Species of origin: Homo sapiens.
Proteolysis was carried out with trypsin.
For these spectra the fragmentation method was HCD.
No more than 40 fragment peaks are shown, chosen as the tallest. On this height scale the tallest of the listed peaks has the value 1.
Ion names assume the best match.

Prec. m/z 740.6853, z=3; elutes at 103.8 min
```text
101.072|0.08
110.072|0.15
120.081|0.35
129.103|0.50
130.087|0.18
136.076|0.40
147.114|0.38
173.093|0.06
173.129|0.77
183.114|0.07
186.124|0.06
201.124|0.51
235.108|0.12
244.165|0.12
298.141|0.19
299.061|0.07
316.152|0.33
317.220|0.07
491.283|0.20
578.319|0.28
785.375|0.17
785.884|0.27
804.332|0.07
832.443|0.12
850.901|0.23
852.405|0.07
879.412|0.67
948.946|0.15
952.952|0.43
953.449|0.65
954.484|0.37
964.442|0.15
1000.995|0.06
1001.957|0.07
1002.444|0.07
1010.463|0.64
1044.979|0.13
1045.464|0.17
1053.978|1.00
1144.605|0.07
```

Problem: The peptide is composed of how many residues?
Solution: Peptide length = 21 residues.

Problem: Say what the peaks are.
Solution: 147.114 = y1 +K, 317.220 = y3 +GL, 491.283 = y5 +SS, 578.319 = y6 +S, 954.484 = y10, 785.375 = y15²⁺, 850.901 = y16²⁺ +M, 879.412 = y17²⁺ +G, 952.952 = y18²⁺ +F, 1010.463 = y19²⁺ +D, 1053.978 = y20²⁺ +S, 201.124 = b2 +IS, 316.152 = b3 +D, 129.103 = y1-H2O, 130.087 = y1-NH3, 1001.957 = y19-NH3²⁺, 1044.979 = y20-H2O²⁺, 1045.464 = y20-NH3²⁺, 183.114 = b2-H2O, 298.141 = b3-H2O, 173.129 = a2, 101.072 = imm(Q), 120.081 = imm(F), 136.076 = imm(Y), 785.884 = y15²⁺+i, 953.449 = y18²⁺+i

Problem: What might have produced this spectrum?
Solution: ISDFGMSRQEDGGVYSSSGLK
Confidence: 0.99
Not ruled out: none

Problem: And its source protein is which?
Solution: Tyrosine-protein kinase Fer (FER, P16591), residues 700 to 720.

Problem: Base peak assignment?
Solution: At m/z 1053.978 the ion is y20²⁺, which denotes the last 20 residues (SDFGMSRQEDGGVYSSSGLK), charge 2+.

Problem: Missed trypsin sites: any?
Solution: The enzyme failed to cut after R8, giving a count of 1.